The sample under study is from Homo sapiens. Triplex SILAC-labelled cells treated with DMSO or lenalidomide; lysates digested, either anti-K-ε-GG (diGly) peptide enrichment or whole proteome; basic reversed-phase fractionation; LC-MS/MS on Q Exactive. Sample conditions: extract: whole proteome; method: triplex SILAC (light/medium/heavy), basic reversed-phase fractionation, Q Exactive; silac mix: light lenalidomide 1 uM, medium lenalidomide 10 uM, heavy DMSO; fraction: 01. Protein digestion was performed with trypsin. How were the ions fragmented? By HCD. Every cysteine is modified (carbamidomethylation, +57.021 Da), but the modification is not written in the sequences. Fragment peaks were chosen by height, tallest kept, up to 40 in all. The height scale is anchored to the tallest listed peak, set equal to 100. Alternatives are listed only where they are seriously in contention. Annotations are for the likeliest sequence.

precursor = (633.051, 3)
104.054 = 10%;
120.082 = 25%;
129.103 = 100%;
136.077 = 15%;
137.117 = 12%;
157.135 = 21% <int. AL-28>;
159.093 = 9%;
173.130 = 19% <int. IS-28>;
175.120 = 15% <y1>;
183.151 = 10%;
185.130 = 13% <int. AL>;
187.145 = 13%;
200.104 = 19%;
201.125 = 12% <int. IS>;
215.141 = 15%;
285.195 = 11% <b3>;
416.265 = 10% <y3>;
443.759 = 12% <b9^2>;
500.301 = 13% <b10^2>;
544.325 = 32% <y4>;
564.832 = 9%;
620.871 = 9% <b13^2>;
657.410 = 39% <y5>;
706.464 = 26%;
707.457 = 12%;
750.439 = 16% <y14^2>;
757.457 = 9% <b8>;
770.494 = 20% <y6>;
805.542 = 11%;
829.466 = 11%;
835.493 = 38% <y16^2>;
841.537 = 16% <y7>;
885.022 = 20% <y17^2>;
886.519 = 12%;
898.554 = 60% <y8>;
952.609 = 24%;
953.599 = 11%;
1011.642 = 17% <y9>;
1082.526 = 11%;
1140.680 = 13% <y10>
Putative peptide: KVGISSGKEIGALLQQLR
Est. probability: 0.99
Calculated monoisotopic mass: 1896.1156 Da | Explained intensity: 54% | Bond coverage: 13 of 17 | Species: Homo sapiens | Order not fixed by the main ion series: S5-K8, Q16-L17